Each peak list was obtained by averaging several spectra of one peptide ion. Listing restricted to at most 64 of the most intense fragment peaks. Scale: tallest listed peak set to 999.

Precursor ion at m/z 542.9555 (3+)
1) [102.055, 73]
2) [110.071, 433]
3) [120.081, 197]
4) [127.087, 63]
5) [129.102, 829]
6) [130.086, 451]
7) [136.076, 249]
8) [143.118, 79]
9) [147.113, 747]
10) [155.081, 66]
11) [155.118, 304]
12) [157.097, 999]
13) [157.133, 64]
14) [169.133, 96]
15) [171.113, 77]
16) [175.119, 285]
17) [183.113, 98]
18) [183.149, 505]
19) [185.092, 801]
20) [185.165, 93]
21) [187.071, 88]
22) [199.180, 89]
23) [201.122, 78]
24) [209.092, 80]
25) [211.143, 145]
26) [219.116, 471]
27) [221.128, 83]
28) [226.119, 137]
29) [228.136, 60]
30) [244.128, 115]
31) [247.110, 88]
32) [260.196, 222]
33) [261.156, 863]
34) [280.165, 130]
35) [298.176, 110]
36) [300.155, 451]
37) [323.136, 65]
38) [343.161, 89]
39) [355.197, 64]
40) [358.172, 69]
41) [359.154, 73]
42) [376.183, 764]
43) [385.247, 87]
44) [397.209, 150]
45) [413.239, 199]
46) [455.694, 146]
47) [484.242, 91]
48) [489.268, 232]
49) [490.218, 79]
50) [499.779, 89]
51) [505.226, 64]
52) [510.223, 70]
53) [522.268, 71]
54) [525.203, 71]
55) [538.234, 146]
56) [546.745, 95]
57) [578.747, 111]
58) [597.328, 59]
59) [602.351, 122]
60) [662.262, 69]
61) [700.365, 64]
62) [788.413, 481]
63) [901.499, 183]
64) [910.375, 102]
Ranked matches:
  LDKPVM(ox)LGGPLAEDR (uncertain, 60%)
  DFIIDPYQIYLAR (outside chance, 10%)
Annotated peaks (first sequence): 175.119 [y1]; 490.218 [y4]; 700.365 [b6]; 219.116 [b4-NH3²⁺]; 201.122 [a2]; 102.055 [imm E]

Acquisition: Origin (species): Escherichia coli. The fragmentation method was HCD.